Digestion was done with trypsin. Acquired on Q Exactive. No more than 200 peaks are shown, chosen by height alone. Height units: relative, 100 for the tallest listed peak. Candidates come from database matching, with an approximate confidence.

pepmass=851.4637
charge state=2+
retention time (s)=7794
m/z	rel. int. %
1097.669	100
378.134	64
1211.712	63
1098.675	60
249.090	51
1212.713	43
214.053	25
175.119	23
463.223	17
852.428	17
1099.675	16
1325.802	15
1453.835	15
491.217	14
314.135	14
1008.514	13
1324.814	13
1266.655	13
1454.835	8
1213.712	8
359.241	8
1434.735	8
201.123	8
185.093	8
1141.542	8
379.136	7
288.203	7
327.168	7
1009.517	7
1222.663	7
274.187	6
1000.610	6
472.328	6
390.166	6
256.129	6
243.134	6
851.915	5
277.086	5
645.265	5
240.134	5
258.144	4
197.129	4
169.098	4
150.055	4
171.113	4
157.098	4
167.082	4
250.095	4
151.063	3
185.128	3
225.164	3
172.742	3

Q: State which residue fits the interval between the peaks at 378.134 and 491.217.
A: The gap comes to 113.083. The residue that fits is leucine or isoleucine (L/I), residue mass 113.084.

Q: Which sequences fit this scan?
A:
1. TM[+15.9949]EINPTNSIIIALR 0.99

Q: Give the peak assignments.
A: y(1) (175.119) | b(2)-CH4SO (185.093) | internal IA (185.128) | internal SI (201.123) | internal EI (243.134) | b(2) (249.090) | b(2) iso1 (250.095) | internal M[+15.9949]E (277.086) | y(2) (288.203) | b(3)-CH4SO (314.135) | y(3) (359.241) | b(3) (378.134) | b(3) iso1 (379.136) | a(4) (463.223) | y(4) (472.328) | b(4) (491.217) | y(9) (1000.610) | y(10) (1097.669) | y(10) iso1 (1098.675) | y(10) iso2 (1099.675) | y(11) (1211.712) | y(11) iso1 (1212.713) | y(11) iso2 (1213.712) | y(13) (1453.835) | y(13) iso1 (1454.835)

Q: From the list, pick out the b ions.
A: b2, b3 and b4.

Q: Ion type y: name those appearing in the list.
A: y1, y2, y3, y4, y9, y10, y11 and y13.

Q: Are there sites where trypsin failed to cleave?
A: None were missed.